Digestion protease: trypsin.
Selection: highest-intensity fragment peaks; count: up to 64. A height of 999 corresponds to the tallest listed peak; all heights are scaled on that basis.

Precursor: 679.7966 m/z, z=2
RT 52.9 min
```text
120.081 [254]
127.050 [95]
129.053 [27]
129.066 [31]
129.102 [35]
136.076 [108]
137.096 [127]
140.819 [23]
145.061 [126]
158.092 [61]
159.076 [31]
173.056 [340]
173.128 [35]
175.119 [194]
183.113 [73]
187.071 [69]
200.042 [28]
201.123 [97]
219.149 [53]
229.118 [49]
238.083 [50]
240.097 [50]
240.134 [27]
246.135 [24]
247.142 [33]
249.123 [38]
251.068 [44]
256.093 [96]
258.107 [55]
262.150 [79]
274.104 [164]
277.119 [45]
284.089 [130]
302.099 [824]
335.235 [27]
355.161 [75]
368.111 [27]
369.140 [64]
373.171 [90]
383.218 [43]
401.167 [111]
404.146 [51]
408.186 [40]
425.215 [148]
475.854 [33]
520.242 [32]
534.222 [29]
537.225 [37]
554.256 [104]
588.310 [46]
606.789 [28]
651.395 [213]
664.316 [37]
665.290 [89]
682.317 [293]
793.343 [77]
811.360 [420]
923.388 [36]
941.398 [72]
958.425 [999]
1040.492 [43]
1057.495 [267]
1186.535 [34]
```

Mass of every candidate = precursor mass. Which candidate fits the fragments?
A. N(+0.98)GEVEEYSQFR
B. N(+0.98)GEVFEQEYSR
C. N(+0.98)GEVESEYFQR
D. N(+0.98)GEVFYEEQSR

Candidate B.

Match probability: 99%
Explained peaks: 175.119 (y1), 262.150 (y2), 425.215 (y3), 554.256 (y4), 682.317 (y5), 811.360 (y6), 958.425 (y7), 1057.495 (y8), 1186.535 (y9), 173.056 (b2), 302.099 (b3), 401.167 (b4), 158.092 (y1-NH3), 408.186 (y3-NH3), 537.225 (y4-NH3), 665.290 (y5-NH3), 793.343 (y6-H2O), 941.398 (y7-NH3), 520.242 (y8-H2O²⁺), 284.089 (b3-H2O), 145.061 (a2), 274.104 (a3), 373.171 (a4), 159.076 (GE-CO internal), 187.071 (GE internal), 201.123 (EV-CO internal), 219.149 (VF-CO internal), 229.118 (EV internal), 240.097 (EQ-H2O internal), 247.142 (VF internal), 249.123 (FE-CO internal), 258.107 (EQ internal), 277.119 (FE internal), 534.222 (FEQE internal), 120.081 (immonium F), 136.076 (immonium Y)